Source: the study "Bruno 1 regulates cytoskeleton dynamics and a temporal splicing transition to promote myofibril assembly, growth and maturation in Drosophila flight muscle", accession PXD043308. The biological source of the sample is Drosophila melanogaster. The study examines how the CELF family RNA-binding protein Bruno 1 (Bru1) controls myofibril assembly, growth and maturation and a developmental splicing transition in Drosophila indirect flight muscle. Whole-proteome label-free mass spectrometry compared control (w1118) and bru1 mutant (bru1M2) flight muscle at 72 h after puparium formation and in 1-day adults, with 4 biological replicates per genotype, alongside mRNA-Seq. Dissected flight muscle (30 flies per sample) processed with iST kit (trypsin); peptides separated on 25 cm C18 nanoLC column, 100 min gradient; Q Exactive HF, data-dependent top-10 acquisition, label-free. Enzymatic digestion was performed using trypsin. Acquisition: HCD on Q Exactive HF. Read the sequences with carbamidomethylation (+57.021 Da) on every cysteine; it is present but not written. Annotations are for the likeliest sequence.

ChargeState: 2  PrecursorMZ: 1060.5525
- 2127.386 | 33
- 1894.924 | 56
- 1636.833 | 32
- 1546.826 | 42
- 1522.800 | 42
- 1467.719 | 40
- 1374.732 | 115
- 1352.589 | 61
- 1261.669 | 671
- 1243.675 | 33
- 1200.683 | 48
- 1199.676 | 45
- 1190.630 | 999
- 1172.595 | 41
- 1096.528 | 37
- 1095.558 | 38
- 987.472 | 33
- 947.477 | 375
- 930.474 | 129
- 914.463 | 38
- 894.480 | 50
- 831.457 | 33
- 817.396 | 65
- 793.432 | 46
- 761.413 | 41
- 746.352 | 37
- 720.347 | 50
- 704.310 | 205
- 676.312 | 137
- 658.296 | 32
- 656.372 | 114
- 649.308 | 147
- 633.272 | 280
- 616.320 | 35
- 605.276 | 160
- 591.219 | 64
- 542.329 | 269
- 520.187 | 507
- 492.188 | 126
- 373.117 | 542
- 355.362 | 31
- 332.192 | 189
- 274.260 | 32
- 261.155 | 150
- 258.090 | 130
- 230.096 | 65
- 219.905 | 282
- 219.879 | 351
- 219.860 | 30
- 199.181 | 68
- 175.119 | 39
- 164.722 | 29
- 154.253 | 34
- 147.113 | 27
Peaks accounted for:
147.11	y1
199.18	a2
230.10	int. PC-CO
258.09	int. PC
261.16	y3
332.19	y4
373.12	int. PCD
520.19	int. PCDF
542.33	y6
633.27	int. PCDFI
649.31	int. PAQTHN
656.37	y7
704.31	int. PCDFIA
746.35	b6
761.41	y15++
793.43	y8
894.48	y9
930.47	b8
947.48	y18++
1190.63	y12
1261.67	y13
1374.73	y14
1636.83	y16
Best candidate: LIPCDFIAPAQTHNPIAGGK
Certainty: firm, 99%
Chemical formula: C95H150N26O27S; Mass error: +0.9 ppm; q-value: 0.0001; Measured neutral mass: 2119.090 Da; Order not fixed by the main ion series: P3-C4, P9-Q11, P15-I16